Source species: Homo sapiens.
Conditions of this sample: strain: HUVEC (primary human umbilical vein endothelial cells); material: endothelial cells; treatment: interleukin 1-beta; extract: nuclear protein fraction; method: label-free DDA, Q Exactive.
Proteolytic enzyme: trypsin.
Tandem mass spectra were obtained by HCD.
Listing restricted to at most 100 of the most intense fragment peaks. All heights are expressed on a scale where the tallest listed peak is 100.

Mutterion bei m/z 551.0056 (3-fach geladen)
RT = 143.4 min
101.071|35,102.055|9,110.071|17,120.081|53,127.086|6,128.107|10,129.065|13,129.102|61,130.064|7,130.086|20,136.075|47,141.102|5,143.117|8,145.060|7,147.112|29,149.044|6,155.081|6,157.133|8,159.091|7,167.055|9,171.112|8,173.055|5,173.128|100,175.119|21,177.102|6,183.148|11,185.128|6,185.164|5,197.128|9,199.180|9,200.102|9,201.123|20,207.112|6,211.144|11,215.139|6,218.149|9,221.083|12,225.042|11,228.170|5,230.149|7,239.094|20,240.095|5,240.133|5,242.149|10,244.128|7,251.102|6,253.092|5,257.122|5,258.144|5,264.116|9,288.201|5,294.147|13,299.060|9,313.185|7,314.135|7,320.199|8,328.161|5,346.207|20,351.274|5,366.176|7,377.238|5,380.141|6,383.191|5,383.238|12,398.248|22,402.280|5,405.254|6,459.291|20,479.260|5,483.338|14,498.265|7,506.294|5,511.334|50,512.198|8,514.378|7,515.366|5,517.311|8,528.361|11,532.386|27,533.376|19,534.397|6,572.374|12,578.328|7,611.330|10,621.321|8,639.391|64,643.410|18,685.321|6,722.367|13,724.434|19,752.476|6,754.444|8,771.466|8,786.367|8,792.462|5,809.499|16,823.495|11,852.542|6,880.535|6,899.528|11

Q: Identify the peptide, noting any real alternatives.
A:
1. [Carbamyl]-RLAVRLGAQALLGAAK (90%)

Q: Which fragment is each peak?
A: y1 +K at 147.112 | y2 +A at 218.149 | y4 +GA at 346.207 | y5 +L at 459.291 | y5 2+ at 230.149 | y6 +L at 572.374 | y7 +A at 643.410 | y8 +Q at 771.466 | y10 +GA at 899.528 | b6 at 752.476 | b7 +G at 809.499 | b7 2+ at 405.254 | b8 +A at 880.535 | y1-H2O at 129.102 | y1-NH3 at 130.086 | y2-NH3 at 201.123 | y8-NH3 at 754.444 | a8 at 852.542 | immonium Q at 101.071

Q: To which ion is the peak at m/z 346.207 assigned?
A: m/z 346.207, ion y4, the last 4 residues (GAAK), charge 1+.